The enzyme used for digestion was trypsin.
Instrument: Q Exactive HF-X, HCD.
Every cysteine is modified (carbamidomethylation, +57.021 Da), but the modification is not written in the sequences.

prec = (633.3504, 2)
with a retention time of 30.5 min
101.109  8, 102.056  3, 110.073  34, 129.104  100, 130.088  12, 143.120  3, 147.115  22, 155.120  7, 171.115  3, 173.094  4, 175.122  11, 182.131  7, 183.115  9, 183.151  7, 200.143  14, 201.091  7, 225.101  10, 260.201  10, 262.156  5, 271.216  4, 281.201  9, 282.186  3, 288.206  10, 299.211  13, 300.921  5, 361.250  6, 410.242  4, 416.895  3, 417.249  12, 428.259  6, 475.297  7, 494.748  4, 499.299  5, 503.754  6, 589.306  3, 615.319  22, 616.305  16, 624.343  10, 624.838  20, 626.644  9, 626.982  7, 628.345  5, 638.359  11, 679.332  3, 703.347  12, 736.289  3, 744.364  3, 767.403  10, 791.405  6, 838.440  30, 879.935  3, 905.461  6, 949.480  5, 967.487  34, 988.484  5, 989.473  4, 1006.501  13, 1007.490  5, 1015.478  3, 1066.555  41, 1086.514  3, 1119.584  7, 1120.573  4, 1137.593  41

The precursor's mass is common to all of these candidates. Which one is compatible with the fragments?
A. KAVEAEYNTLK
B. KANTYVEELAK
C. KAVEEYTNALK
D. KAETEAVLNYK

Chosen: A (KAVEAEYNTLK).

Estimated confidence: almost certain
Assignments: 147.115 y1+ +K; 260.201 y2+ +L; 361.250 y3+ +T; 475.297 y4+ +N; 638.359 y5+ +Y; 767.403 y6+ +E; 838.440 y7+ +A; 967.487 y8+ +E; 1066.555 y9+ +V; 1137.593 y10+ +A; 200.143 b2+ +KA; 299.211 b3+ +V; 428.259 b4+ +E; 499.299 b5+ +A; 628.345 b6+ +E; 791.405 b7+ +Y; 905.461 b8+ +N; 1006.501 b9+ +T; 503.754 b9++; 1119.584 b10+ +L; 129.104 y1-H2O+; 130.088 y1-NH3+; 949.480 y8-H2O+; 1120.573 y10-NH3+; 182.131 b2-H2O+; 183.115 b2-NH3+; 281.201 b3-H2O+; 282.186 b3-NH3+; 410.242 b4-H2O+; 988.484 b9-H2O+; 989.473 b9-NH3+; 494.748 b9-H2O++; 101.109 a1+; 271.216 a3+; 624.343 precursor-H2O++; 624.838 precursor-NH3++; 143.120 internal-AV-CO; 171.115 internal-AV; 173.094 internal-EA-CO; 201.091 internal-EA; 102.056 immonium E